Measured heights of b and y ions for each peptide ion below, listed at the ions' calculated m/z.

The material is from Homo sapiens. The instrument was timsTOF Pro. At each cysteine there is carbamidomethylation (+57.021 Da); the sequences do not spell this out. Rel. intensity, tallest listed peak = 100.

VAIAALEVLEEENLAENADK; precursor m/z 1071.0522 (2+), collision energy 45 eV
262.140	44	y2
284.197	43	b3
333.177	52	y3
355.234	42	b4
426.271	50	b5
447.220	78	y4
539.355	95	b6
576.262	62	y5
647.299	54	y6
668.398	79	b7
760.384	55	y7
767.466	100	b8
874.427	54	y8
880.550	98	b9
1003.469	77	y9
1009.593	25	b10
1132.512	65	y10
1138.635	37	b11
1261.554	59	y11
1267.678	27	b12
1374.638	34	y12
1473.707	28	y13
1565.842	12	b15
1602.749	67	y14

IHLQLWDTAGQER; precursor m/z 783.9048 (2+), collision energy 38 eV
251.150	67	b2
364.234	57	b3
489.242	34	y4
492.293	100	b4
560.279	28	y5
605.377	74	b5
661.326	55	y6
776.353	68	y7
791.456	44	b6
962.433	44	y8
1075.517	42	y9
1203.575	25	y10
1316.659	33	y11

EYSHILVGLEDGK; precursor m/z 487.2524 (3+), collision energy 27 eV
319.161	90	y3
448.204	53	y4
517.204	85	b4
561.288	57	y5
618.309	67	y6
630.288	10	b5
717.378	100	y7

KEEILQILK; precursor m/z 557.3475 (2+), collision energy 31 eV
258.145	23	b2
260.197	27	y2
373.281	35	y3
387.187	30	b3
500.271	52	b4
501.340	15	y4
613.356	90	b5
614.424	100	y5
727.508	45	y6
741.414	58	b6
854.498	77	b7
856.550	92	y7
967.582	20	b8
985.593	87	y8

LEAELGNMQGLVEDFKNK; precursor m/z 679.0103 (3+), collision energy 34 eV
314.171	40	b3
389.251	92	y3
443.214	32	b4
536.319	100	y4
556.298	45	b5
589.314	69	y10++
613.319	65	b6
651.346	58	y5
654.834	97	y11++
711.856	53	y12++
727.362	26	b7
740.367	98	y13++
780.389	36	y6
796.909	79	y14++
861.430	61	y15++
879.457	25	y7
896.949	66	y16++
961.470	32	y17++
992.541	47	y8
1043.483	41	b10
1049.563	48	y9
1177.621	57	y10
1308.662	32	y11

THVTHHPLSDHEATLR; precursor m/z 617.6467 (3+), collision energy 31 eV
239.114	77	b2
288.203	12	y2
338.182	34	b3
357.178	27	b6++
363.698	19	y6++
389.251	29	y3
405.704	18	b7++
421.212	60	y7++
439.230	17	b4
460.288	27	y4
462.246	29	b8++
464.728	36	y8++
521.270	35	y9++
563.275	24	b10++
569.796	100	y10++
576.289	55	b5
589.330	55	y5
631.805	31	b11++
638.326	34	y11++
696.326	13	b12++
706.855	41	y12++
713.348	62	b6
726.389	88	y6
731.845	36	b13++
757.379	49	y13++
782.369	17	b14++
806.913	80	y14++
841.416	25	y7
875.443	22	y15++
923.485	22	b8
928.448	58	y8
1010.517	27	b9
1041.532	38	y9
1125.544	5	b10
1138.585	66	y10
1275.644	20	y11

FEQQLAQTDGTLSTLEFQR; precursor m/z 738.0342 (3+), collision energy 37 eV
277.118	73	b2
405.177	89	b3
450.246	38	y3
533.235	50	b4
579.289	77	y4
633.820	25	y11++
646.320	32	b5
684.344	45	y12++
692.373	51	y5
717.357	55	b6
793.420	55	y6
845.415	43	b7
880.452	100	y7
946.463	44	b8
993.536	51	y8
1094.584	64	y9
1118.511	45	b10
1367.680	15	y12

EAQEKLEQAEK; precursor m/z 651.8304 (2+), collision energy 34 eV
276.155	100	y2
458.188	83	b4
475.251	80	y4
604.294	20	y5
699.367	61	b6
717.378	91	y6
828.410	10	b7
845.473	80	y7
956.468	74	b8
974.515	49	y8
1156.548	72	b10
1173.611	53	y10